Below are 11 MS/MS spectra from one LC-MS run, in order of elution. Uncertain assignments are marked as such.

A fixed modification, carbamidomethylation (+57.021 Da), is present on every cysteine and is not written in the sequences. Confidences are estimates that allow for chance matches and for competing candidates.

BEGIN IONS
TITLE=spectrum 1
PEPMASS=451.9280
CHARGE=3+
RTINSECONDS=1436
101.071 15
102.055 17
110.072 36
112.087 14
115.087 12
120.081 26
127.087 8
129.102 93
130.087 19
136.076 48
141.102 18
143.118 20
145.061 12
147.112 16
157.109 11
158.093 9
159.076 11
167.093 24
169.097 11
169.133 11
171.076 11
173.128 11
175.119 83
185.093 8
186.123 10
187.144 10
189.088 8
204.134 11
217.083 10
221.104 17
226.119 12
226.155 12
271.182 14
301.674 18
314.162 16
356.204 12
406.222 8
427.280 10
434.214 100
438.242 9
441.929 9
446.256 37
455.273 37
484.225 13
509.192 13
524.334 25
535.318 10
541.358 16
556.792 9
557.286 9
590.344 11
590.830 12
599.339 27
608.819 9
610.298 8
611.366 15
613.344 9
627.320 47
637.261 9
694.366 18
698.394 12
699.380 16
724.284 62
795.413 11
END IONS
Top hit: unassigned

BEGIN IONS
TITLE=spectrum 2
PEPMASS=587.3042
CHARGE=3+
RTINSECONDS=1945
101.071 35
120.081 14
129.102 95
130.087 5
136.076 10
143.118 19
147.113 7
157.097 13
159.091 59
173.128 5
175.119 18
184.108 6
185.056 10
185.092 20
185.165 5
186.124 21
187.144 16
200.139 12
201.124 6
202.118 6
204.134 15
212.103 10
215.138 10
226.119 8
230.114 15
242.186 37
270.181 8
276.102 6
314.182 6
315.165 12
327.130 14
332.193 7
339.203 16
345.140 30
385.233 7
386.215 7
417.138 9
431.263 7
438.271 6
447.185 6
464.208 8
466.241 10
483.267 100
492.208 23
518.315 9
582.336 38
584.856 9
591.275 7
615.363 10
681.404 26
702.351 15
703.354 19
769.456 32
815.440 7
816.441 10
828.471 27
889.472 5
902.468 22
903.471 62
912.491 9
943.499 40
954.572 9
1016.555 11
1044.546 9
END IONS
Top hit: unassigned

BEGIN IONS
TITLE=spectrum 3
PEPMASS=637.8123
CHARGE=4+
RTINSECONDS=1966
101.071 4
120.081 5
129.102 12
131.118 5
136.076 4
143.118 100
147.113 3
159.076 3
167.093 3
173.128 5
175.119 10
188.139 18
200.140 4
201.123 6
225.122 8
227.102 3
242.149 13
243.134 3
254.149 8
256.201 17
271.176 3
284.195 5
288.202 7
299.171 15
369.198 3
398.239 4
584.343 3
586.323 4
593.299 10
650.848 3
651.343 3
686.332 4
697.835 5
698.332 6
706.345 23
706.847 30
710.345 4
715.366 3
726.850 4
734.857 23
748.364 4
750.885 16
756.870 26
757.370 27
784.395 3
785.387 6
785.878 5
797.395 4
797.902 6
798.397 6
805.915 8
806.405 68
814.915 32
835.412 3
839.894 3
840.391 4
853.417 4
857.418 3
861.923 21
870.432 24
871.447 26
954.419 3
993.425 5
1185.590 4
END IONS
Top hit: unknown

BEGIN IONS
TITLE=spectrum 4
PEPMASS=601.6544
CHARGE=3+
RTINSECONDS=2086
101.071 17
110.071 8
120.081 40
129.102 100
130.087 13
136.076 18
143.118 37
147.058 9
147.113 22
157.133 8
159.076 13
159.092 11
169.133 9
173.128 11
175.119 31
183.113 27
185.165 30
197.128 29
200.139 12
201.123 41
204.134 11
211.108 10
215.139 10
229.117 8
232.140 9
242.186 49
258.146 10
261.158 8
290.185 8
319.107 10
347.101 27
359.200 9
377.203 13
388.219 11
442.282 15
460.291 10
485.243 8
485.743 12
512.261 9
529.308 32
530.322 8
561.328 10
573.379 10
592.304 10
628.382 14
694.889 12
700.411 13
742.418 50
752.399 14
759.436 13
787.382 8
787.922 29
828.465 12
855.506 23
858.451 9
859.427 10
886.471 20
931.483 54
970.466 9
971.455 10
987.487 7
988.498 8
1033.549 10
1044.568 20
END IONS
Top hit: EVADSERLTLQALTEK [90%]
Precursor mass error: -0.4 ppm
Labelled peaks:
  147.113 y1+
  377.203 y3+
  561.328 y5+
  694.889 y12++
  752.399 y13++
  787.922 y14++
  229.117 b2+
  129.102 y1-H2O+
  130.087 y1-NH3+
  258.146 y2-H2O+
  828.465 y15-H2O++
  211.108 b2-H2O+
  201.123 a2+
  101.071 Q immonium

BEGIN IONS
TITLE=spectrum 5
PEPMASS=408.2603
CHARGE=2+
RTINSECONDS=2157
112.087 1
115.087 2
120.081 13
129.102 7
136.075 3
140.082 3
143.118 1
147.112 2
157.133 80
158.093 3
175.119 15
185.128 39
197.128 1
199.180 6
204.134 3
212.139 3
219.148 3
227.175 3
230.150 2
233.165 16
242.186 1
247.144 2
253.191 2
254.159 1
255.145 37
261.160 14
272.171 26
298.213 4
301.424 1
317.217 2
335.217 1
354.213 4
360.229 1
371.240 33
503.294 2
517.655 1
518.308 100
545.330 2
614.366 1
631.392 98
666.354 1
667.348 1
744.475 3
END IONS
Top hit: ALLFVPR [95%]
Precursor mass error: -0.6 ppm
Labelled peaks:
  175.119 y1+
  272.171 y2+
  371.240 y3+
  518.308 y4+
  631.392 y5+
  744.475 y6+
  185.128 b2+
  298.213 b3+
  158.093 y1-NH3+
  254.159 y2-H2O+
  255.145 y2-NH3+
  354.213 y3-NH3+
  614.366 y5-NH3+
  157.133 a2+
  197.128 internal VP
  199.180 internal LL-CO
  219.148 internal FV-CO
  227.175 internal LL
  233.165 internal LF-CO
  247.144 internal FV
  261.160 internal LF
  360.229 internal LFV
  112.087 R-NH3 immonium
  120.081 F immonium

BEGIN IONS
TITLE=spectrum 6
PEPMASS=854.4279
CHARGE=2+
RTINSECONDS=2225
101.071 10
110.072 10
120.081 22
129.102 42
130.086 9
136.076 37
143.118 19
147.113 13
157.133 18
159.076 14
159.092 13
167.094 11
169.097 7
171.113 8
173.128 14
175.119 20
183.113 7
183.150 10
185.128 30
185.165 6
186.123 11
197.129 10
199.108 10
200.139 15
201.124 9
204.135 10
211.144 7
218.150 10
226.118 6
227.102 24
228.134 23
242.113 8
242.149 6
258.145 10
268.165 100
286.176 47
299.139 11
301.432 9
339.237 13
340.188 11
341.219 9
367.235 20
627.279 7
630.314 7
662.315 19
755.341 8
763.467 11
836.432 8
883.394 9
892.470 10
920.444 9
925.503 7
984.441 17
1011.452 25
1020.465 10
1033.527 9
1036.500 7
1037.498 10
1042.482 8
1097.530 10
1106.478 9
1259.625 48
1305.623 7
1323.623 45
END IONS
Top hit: not identified

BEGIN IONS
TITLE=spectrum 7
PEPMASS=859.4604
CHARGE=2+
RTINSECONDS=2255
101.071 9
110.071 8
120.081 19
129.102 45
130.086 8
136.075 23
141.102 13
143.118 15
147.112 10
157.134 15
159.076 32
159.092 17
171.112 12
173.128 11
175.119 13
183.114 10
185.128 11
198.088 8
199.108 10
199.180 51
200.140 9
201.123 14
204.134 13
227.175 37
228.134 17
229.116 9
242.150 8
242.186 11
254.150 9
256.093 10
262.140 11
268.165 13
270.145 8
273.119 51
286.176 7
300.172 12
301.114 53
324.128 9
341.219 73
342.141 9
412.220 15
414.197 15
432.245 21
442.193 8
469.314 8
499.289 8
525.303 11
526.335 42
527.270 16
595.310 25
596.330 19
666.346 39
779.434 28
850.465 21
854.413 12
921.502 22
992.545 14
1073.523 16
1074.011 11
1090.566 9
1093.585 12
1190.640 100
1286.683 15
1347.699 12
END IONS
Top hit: no confident match

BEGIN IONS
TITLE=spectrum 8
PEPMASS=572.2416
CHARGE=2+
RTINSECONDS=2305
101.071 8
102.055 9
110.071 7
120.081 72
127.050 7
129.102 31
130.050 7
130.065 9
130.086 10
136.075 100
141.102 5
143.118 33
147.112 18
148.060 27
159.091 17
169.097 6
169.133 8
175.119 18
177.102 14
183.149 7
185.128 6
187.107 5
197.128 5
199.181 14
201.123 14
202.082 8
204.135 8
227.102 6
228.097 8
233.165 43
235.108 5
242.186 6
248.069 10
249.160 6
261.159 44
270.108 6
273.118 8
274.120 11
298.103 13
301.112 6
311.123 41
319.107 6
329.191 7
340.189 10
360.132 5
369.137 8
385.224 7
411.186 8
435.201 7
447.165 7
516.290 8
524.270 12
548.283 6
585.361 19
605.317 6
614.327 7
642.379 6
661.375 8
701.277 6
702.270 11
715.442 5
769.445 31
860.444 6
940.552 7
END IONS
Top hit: SCAQSWIYE [70%]
Labelled peaks:
  148.060 y1+
  311.123 y2+
  248.069 b2+
  319.107 b3+
  447.165 b4+
  130.050 y1-H2O+
  702.270 b6-H2O+
  360.132 internal CAQ
  101.071 Q immonium
  102.055 E immonium
  136.075 Y immonium
  159.091 W immonium

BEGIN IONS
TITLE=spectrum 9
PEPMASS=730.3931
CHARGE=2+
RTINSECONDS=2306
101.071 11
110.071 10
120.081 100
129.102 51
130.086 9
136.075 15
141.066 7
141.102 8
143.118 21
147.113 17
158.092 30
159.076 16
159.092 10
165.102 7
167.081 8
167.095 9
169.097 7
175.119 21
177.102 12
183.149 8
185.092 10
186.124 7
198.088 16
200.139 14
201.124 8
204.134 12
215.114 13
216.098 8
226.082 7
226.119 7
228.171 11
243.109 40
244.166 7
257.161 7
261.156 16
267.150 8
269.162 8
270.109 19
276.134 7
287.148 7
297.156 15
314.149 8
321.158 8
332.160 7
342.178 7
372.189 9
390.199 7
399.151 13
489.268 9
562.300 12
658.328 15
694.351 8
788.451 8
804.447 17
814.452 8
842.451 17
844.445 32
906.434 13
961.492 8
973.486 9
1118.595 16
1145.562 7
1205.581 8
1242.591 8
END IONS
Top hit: unknown

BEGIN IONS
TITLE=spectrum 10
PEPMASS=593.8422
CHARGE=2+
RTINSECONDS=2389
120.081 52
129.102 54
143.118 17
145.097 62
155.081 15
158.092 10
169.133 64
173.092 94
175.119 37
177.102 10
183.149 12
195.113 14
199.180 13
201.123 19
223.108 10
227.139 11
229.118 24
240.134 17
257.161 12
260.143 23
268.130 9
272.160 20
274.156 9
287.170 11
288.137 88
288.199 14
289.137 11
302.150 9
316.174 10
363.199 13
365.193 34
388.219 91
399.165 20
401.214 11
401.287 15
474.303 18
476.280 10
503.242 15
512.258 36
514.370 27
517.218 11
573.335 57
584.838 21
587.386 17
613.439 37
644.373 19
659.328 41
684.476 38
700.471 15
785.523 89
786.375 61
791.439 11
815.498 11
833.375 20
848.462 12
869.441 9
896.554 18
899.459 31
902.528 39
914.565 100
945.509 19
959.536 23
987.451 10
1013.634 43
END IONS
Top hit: no confident match
Some peaks fit a peptide that may have been co-isolated: TAVETAVLLLR (2+), giving b2+ 173.092, y1+ 175.119, b3+ 272.160, y3+ 401.287, y4+ 514.370, y5+ 613.439, y6+ 684.476, y7+ 785.523, y8+ 914.565, y9+ 1013.634

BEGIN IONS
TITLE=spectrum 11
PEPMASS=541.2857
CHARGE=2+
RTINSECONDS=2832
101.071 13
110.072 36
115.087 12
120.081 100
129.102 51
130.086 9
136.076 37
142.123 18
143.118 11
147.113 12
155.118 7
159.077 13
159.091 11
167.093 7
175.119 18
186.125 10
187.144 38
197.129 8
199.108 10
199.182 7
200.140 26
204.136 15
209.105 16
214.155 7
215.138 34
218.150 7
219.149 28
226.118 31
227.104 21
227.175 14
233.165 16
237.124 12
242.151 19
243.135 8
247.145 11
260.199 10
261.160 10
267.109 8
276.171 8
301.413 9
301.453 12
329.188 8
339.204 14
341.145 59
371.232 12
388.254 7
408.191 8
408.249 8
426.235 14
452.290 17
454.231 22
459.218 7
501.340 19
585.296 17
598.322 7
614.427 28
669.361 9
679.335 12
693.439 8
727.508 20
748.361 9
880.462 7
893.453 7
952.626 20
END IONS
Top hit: no peptide assigned

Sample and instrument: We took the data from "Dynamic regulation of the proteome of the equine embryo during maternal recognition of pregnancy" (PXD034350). The material is from Equus caballus. The study examines how the proteome and transcriptome of the equine embryo change during maternal recognition of pregnancy. Embryos were collected by uterine flushing from mares on days 10 to 13 after ovulation, and proteins were compared mainly between small (≤5 mm) and large (≥7 mm) embryos. Sample conditions: material: embryo (conceptus). Cleavage enzyme: trypsin. Instrument used: Q Exactive HF. Fragmentation used: HCD.